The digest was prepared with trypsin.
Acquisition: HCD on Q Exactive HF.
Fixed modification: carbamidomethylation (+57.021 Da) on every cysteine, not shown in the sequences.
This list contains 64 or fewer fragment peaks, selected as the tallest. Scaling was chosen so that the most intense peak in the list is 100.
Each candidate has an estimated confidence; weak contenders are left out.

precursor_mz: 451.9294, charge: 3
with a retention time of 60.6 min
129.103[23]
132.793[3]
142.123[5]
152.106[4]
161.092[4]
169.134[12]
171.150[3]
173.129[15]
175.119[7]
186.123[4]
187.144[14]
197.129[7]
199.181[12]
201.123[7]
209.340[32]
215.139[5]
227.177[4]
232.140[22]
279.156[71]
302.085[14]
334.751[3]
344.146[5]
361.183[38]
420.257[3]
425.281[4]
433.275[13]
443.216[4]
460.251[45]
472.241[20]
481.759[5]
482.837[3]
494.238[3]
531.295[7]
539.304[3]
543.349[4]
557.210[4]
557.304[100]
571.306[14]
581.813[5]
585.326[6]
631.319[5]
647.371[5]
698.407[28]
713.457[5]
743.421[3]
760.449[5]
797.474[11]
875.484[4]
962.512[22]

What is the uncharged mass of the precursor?
1352.766 Da, found by subtracting 1.00728 from the m/z and multiplying the difference by 3.

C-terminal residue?
Arginine (R)

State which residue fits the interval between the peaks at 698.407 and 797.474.
The spacing comes out at 99.067. That corresponds to valine (V), residue mass 99.068.

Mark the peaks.
y1 (175.12); y2 (232.14); y3 (361.18); y4 (460.25); y5 (557.30); y5++ (279.16); b2 (227.18); b6 (698.41); b7 (797.47); b3-H2O++ (169.13); a2 (199.18); internal VP (197.13); internal DLD (344.15); internal DLDV (443.22); internal KDLD (472.24)

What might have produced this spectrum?
IIKDLDVPVEGR (near certain)

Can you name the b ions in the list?
b2, b6 and b7.

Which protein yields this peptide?
Hypoxanthine phosphoribosyltransferase (BSQ49_02605, A0A3S6QML7, Liquorilactobacillus hordei), residues 81 to 92.

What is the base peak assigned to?
Peak at m/z 557.304, assigned y5: the last 5 residues (PVEGR), charge 1+.